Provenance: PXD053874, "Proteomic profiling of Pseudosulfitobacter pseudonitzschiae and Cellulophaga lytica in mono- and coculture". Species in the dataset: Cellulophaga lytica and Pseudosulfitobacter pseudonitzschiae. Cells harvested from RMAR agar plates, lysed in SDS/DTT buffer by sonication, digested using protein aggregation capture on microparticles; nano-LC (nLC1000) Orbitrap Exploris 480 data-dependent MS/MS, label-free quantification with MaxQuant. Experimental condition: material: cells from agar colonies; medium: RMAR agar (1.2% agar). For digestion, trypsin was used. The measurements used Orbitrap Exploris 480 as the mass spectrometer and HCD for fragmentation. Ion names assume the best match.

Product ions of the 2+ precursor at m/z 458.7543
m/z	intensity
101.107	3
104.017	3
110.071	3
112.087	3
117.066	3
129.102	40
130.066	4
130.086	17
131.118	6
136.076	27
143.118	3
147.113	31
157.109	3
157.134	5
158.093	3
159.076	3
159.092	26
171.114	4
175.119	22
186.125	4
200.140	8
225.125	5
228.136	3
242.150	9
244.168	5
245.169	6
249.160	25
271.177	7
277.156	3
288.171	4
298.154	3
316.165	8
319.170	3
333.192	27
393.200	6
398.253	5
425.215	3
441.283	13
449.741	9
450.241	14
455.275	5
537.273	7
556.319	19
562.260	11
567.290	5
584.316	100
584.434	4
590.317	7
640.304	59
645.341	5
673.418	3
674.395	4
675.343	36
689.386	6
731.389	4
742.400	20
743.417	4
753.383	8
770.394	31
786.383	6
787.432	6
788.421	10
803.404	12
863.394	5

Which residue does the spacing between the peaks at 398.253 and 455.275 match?
A gap of 57.022 fits glycine (G), residue mass 57.021.

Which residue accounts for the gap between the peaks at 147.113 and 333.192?
gap=186.079; residue=tryptophan (W); residue mass=186.079

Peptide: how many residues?
Its length is 7 residues.

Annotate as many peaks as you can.
101.107 [immonium K], 112.087 [immonium R-NH3], 129.102 [y1-H2O], 130.086 [y1-NH3], 147.113 [y1], 159.092 [immonium W], 316.165 [y2-NH3], 333.192 [y2], 398.253 [b3], 450.241 [precursor-NH3++], 455.275 [b4], 556.319 [a5], 567.290 [b5-NH3], 584.316 [b5], 742.400 [a6], 770.394 [b6]

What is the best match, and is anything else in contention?
RIQGEWK
Chance of being right: 0.98
Alternatives: n/a